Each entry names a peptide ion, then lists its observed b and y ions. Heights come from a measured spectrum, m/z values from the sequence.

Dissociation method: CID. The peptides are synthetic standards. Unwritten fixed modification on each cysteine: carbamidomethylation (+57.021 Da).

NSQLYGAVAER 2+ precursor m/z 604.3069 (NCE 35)
175.119: 5 y1
202.082: 4 b2
304.162: 11 y2
330.141: 25 b3
375.199: 35 y3
383.198: 2 y7^2
443.225: 47 b4
474.267: 28 y4
503.769: 22 y9^2
545.304: 19 y5
547.285: 10 y10^2
663.310: 6 b6
734.347: 13 b7
765.389: 100 y7
833.415: 19 b8
878.473: 44 y8
904.452: 10 b9
1006.532: 9 y9
1033.495: 8 b10

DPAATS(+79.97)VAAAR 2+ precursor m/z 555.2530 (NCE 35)
175.119: 16 y1
213.087: 11 b2
244.153: 1 y5^2
246.156: 15 y2
284.124: 33 b3
317.193: 26 y3
327.652: 2 y6^2
355.161: 43 b4
378.176: 3 y7^2
388.230: 49 y4
449.213: 13 y9^2
456.209: 20 b5
487.299: 7 y5
497.740: 100 y10^2
623.207: 3 b6
654.297: 29 y6
722.276: 8 b7
755.345: 42 y7
793.313: 6 b8
826.382: 23 y8
864.350: 10 b9
897.419: 11 y9
935.387: 10 b10
994.472: 2 y10

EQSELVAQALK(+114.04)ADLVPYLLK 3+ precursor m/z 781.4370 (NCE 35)
258.108: 1 b2
260.197: 3 y2
373.281: 3 y3
423.278: 3 y7^2
480.792: 1 y8^2
516.310: 3 y9^2
536.344: 3 y4
587.267: 4 b5
633.397: 100 y5
637.379: 65 y10^2
656.349: 6 b11^2
686.336: 9 b6
691.867: 3 b12^2
693.921: 13 y11^2
729.440: 22 y12^2
732.465: 61 y6
749.381: 12 b13^2
757.373: 5 b7
805.923: 2 b14^2
828.988: 91 y14^2
845.549: 28 y7
855.457: 8 b15^2
878.522: 59 y15^2
885.431: 5 b8
903.983: 1 b16^2
935.064: 49 y16^2
956.468: 4 b9
960.576: 40 y8
985.515: 2 b17^2
999.585: 11 y17^2
1031.614: 36 y9
1042.057: 3 b18^2
1043.101: 67 y18^2
1069.552: 8 b10
1107.131: 6 y19^2
1273.751: 2 y10